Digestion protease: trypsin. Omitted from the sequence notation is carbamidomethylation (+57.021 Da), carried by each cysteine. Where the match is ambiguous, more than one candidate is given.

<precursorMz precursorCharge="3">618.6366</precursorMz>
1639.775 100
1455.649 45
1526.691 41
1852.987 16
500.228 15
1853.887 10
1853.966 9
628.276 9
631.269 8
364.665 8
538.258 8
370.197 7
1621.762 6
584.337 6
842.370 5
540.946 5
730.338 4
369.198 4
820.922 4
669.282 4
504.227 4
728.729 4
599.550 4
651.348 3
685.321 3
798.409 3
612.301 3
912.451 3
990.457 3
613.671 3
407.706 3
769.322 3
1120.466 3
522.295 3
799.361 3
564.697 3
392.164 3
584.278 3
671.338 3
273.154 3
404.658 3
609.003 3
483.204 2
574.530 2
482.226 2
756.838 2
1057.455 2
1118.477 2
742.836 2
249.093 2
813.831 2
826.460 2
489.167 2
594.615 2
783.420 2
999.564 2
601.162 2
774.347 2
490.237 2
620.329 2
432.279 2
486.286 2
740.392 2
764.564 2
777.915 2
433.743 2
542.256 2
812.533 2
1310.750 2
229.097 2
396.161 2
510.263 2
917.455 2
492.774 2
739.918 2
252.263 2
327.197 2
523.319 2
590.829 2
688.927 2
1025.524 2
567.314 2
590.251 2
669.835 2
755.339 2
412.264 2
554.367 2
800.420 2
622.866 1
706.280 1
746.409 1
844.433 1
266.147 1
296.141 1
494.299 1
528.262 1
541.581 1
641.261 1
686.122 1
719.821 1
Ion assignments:
369.198	y3
500.228	y4
631.269	y5
364.665	y6 2+
842.370	y7
1118.477	y9
628.276	y10 2+
1455.649	y12
1526.691	y13
1639.775	y14
486.286	b5
482.226	y4-H2O
483.204	y4-NH3
719.821	y12-NH3 2+
755.339	y13-NH3 2+
1621.762	y14-H2O
229.097	int(PM)
Possible peptides:
1. TIIASLHEFNPMMGHR 0.99
Formula: C81H128N24O22S2
Calculated mass: 1852.9076 Da
Precursor error: -10.6 ppm
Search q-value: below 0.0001